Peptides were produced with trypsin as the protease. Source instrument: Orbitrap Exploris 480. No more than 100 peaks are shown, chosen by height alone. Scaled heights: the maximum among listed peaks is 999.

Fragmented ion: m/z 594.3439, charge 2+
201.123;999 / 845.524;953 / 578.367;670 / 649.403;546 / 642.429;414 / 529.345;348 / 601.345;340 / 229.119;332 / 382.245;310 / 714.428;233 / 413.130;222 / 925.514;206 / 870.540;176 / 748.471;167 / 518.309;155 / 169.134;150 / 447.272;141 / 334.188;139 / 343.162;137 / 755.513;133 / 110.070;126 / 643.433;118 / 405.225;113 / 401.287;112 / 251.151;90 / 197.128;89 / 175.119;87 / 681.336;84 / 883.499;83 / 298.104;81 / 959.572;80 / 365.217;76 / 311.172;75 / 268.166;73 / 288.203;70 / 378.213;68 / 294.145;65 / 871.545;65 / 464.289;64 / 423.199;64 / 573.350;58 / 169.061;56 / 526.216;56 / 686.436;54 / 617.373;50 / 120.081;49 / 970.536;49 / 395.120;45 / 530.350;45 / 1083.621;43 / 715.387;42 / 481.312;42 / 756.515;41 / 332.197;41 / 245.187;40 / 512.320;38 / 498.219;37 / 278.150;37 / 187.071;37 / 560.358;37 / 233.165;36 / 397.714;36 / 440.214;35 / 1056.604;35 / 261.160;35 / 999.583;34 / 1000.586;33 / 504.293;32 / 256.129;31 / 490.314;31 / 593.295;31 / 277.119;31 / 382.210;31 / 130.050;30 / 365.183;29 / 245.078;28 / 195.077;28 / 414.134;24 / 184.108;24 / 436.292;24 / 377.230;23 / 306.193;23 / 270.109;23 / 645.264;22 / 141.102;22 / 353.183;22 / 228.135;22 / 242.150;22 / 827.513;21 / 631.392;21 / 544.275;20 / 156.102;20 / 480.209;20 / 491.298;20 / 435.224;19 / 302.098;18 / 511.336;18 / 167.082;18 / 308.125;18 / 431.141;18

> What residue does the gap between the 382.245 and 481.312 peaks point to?
Gap 99.067: valine (V), residue mass 99.068.

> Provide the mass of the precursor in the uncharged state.
1186.673 Da, obtained as 2 × (m/z − 1.00728).

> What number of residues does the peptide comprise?
Residue count: 11.

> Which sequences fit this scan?
DINPVAPVHLL (0.99)

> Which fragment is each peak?
mz,ion
110.07,imm. H
169.13,int. PV-CO
197.13,int. PV
201.12,a2
228.14,int. IN
229.12,b2
245.19,y2
251.15,int. HL
268.17,int. PVA
311.17,int. NPV
334.19,int. PVH
343.16,b3
365.22,int. PVAP
382.21,int. NPVA
382.25,y3
405.23,int. APVH
440.21,b4
447.27,int. PVHL
464.29,int. PVAPV
481.31,y4
578.37,y5
601.35,int. PVAPVH
649.40,y6
748.47,y7
845.52,y8
959.57,y9

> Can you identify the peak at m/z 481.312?
m/z 481.312 corresponds to y4, i.e. the last 4 residues (VHLL), charge 1+.

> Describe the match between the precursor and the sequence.
A theoretical m/z of 594.3428 puts the error at +1.9 ppm.

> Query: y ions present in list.
y2, y3, y4, y5, y6, y7, y8 and y9.